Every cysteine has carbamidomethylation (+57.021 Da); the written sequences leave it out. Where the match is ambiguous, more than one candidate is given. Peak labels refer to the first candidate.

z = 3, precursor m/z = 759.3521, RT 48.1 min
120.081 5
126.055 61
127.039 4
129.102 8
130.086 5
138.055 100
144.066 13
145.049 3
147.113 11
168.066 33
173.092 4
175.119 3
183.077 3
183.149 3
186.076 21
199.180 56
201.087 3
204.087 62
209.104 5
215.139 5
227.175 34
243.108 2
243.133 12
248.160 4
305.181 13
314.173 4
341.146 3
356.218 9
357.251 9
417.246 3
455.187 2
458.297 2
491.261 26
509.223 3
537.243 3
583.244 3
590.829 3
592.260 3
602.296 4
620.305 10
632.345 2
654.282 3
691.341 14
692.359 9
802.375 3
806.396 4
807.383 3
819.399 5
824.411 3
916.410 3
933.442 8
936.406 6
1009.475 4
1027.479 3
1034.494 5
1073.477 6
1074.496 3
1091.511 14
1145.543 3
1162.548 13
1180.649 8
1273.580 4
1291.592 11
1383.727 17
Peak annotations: y1-H2O (129.10); y1-NH3 (130.09); HexNAc fragment (138.06); HexNAc fragment (144.07); y1 (147.11); HexNAc-2H2O (168.07); HexNAc-H2O (186.08); HexNAc (204.09); b2 (209.10); TL internal (215.14); y3 (357.25); y4 (458.30); b4 (509.22); Y0²⁺ (590.83); b5-H2O (592.26); Y1²⁺ (692.36); b7-H2O (806.40); b7-NH3 (807.38); b7 (824.41); Y0 (1180.65); Y1 (1383.73)
Candidate peptides: {"HAN(HexNAc3Hex3)WTLTPLK": 0.90}
Modified residues: an N-glycan of composition HexNAc3Hex3 on N3
Elemental formula: C97H154N18O44
Monoisotopic mass: 2275.0366 Da
Matched intensity: 46%
Backbone bonds with an ion: 5 of 9
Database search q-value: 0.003
Observed mass: 2275.034 Da
Residues the ladder does not order: H1-A2, N3-W4, T5-L6, P8-L9

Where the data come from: Digestion protease: trypsin. MS instrument: Q Exactive.